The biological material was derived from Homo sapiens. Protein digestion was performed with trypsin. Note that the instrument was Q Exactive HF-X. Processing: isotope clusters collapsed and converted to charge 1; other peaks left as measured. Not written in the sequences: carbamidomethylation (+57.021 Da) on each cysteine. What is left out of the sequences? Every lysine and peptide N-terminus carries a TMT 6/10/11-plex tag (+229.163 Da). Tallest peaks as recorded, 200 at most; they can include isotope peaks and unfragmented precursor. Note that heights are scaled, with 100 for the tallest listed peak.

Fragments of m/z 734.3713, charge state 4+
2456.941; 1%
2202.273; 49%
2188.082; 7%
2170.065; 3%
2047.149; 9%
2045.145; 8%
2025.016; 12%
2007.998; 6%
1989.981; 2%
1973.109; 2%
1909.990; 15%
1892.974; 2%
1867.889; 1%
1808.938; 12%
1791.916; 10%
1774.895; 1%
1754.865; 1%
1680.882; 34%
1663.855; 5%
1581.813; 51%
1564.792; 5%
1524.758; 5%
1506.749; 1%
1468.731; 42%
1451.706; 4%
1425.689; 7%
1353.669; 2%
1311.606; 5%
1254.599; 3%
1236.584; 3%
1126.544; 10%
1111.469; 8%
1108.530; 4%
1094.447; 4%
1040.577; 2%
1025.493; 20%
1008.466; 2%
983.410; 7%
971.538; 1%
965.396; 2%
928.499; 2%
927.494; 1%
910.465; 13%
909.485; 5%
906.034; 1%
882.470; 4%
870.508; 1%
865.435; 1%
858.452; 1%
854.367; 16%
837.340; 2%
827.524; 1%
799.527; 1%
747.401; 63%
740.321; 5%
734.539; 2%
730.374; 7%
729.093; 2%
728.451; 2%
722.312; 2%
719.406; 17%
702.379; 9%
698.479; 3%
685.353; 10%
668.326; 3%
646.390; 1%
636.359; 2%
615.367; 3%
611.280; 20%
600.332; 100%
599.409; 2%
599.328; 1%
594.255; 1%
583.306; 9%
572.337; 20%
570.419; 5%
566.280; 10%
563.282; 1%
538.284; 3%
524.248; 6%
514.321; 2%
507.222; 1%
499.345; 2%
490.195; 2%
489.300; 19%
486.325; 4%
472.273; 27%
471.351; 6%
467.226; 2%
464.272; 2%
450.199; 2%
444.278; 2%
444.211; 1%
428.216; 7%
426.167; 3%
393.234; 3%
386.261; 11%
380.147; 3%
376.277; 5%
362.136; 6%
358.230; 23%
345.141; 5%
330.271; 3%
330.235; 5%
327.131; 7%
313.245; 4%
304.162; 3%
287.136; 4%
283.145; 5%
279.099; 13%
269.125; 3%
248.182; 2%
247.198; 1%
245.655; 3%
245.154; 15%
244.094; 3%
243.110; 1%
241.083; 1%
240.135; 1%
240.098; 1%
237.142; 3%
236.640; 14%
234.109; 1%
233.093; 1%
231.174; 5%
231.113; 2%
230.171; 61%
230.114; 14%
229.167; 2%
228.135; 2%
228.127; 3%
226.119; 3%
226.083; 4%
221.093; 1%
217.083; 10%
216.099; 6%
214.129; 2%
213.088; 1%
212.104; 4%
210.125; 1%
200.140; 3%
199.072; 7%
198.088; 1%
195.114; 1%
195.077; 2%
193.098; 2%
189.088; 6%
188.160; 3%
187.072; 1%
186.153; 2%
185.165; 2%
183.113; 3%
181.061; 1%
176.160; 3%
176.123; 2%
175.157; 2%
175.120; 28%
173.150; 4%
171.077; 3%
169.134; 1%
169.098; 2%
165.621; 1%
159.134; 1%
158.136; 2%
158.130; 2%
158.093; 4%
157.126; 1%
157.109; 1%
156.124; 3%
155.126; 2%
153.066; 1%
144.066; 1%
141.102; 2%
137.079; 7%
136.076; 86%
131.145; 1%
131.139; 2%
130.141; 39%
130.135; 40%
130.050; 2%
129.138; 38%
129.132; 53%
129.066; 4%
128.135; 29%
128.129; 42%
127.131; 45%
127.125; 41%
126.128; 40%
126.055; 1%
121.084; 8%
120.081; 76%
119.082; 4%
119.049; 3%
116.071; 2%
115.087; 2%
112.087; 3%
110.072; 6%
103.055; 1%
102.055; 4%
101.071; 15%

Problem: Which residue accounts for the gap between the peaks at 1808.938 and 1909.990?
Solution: The gap equals 101.052 and corresponds to threonine (T), which has a residue mass of 101.048.

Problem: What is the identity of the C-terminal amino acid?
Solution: R, arginine.

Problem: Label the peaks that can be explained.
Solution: 175.12 is y1; 304.16 is y2; 467.23 is y3; 524.25 is y4; 611.28 is y5; 740.32 is y6; 854.37 is y7; 983.41 is y8; 1111.47 is y9; 1468.73 is y10; 1581.81 is y11; 1680.88 is y12; 1808.94 is y13; 1909.99 is y14; 2025.02 is y15; 2188.08 is y16; 358.23 is b1; 472.27 is b2; 600.33 is b3; 747.40 is b4; 910.47 is b5; 1025.49 is b6; 1126.54 is b7; 1254.60 is b8; 1353.67 is b9; 157.11 is y1-H2O; 158.09 is y1-NH3; 287.14 is y2-NH3; 450.20 is y3-NH3; 507.22 is y4-NH3; 594.26 is y5-NH3; 722.31 is y6-H2O; 837.34 is y7-NH3; 965.40 is y8-H2O; 1094.45 is y9-NH3; 1451.71 is y10-NH3; 1564.79 is y11-NH3; 1663.86 is y12-NH3; 1791.92 is y13-NH3; 1892.97 is y14-NH3; 2008.00 is y15-NH3; 2170.07 is y16-H2O; 583.31 is b3-NH3; 730.37 is b4-NH3; 1008.47 is b6-NH3; 1108.53 is b7-H2O; 1236.58 is b8-H2O; 330.24 is a1; 444.28 is a2; 572.34 is a3; 719.41 is a4; 882.47 is a5; 189.09 is internal-DT-CO; 193.10 is internal-GY-CO; 199.07 is internal-DT-H2O; 200.14 is internal-QV-CO; 212.10 is internal-TQ-H2O; 216.10 is internal-EN-CO; 217.08 is internal-DT; 221.09 is internal-GY; 226.08 is internal-EN-H2O; 228.14 is internal-QV; 230.11 is internal-TQ; 243.11 is internal-NQ; 244.09 is internal-EN; 279.10 is internal-YD; 327.13 is internal-DTQ-H2O; 345.14 is internal-DTQ; 362.14 is internal-YDT-H2O; 380.15 is internal-YDT; 426.17 is internal-FYD; 444.21 is internal-DTQV; 471.35 is internal-IK; 486.33 is internal-KQ; 570.42 is internal-VIK; 599.41 is internal-IKQ; 615.37 is internal-KQE; 698.48 is internal-QVIK; 728.45 is internal-IKQE; 101.07 is imm(Q); 102.06 is imm(E); 112.09 is imm(R-NH3); 120.08 is imm(F); 136.08 is imm(Y); 230.17 is intact tag; 126.13 is tag reporter; 127.13 is tag reporter; 127.13 is tag reporter; 128.13 is tag reporter; 128.14 is tag reporter; 129.13 is tag reporter; 129.14 is tag reporter; 130.14 is tag reporter; 130.14 is tag reporter; 131.14 is tag reporter; 131.15 is tag reporter; 121.08 is imm(F) isotope; 137.08 is imm(Y) isotope; 176.12 is y1 isotope; 231.17 is intact tag isotope

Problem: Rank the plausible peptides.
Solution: QNQFYDTQVIKQENESGYER (very high, 99%)

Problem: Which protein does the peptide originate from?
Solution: Heterogeneous nuclear ribonucleoprotein U-like protein 1 (HNRNPUL1, Q9BUJ2), residues 107 to 126.

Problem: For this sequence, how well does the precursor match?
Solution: Theoretical m/z 734.3713; mass error 0.0 ppm.

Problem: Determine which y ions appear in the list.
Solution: y1, y2, y3, y4, y5, y6, y7, y8, y9, y10, y11, y12, y13, y14, y15 and y16.

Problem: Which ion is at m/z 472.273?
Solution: The peak at m/z 472.273 comes from b2, that is, the first 2 residues (QN), charge 1+.